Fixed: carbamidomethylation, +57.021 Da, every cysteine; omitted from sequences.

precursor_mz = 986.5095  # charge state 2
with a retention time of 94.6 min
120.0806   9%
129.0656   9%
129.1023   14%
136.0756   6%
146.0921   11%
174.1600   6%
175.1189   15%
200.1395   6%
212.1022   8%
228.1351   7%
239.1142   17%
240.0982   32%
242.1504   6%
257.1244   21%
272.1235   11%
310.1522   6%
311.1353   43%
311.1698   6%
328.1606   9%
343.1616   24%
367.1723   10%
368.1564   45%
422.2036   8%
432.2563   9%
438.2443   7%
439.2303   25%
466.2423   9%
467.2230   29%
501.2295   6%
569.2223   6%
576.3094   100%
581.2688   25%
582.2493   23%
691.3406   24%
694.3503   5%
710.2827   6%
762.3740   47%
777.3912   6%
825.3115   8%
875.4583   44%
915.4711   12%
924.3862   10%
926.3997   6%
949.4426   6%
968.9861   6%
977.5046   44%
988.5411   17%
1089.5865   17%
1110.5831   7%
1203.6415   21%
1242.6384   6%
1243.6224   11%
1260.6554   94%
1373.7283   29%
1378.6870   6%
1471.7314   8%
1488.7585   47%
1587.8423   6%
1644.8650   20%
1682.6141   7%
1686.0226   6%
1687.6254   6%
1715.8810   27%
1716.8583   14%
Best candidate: QQAGVDIGNTIIADGSGLSR
Probability correct: 0.99
PTMs: none
Molecular formula: C81H138N26O31
Calculated monoisotopic mass: 1971.0021 Da
Precursor error: +1.2 ppm
Intensity explained: 80%
Precursor neutral mass: 1971.004 Da
Order not shown by the fragments: G15-S16, G17-S19
Peak identities: y1+ = 175.1189, y4+ = 432.2563, y6+ = 576.3094, y7+ = 691.3406, y8+ = 762.3740, y9+ = 875.4583, y10+ = 988.5411, y11+ = 1089.5865, y12+ = 1203.6415, y13+ = 1260.6554, y14+ = 1373.7283, y15+ = 1488.7585, y16+ = 1587.8423, y17+ = 1644.8650, y18+ = 1715.8810, b2+ = 257.1244, b3+ = 328.1606, y13-H2O+ = 1242.6384, y13-NH3+ = 1243.6224, y15-NH3+ = 1471.7314, b2-H2O+ = 239.1142, b2-NH3+ = 240.0982, b3-H2O+ = 310.1522, b3-NH3+ = 311.1353, b4-H2O+ = 367.1723, b4-NH3+ = 368.1564, b5-H2O+ = 466.2423, b5-NH3+ = 467.2230, b6-H2O+ = 581.2688, b6-NH3+ = 582.2493, b7-H2O+ = 694.3503, b14-H2O+ = 1378.6870, parent-H2O++ = 977.5046, internal AG = 129.0656, internal AGV = 228.1351, internal GVD = 272.1235, internal AGVD = 343.1616

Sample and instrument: Proteins were digested with trypsin. For these measurements the instrument was Q Exactive and fragmentation was done by HCD.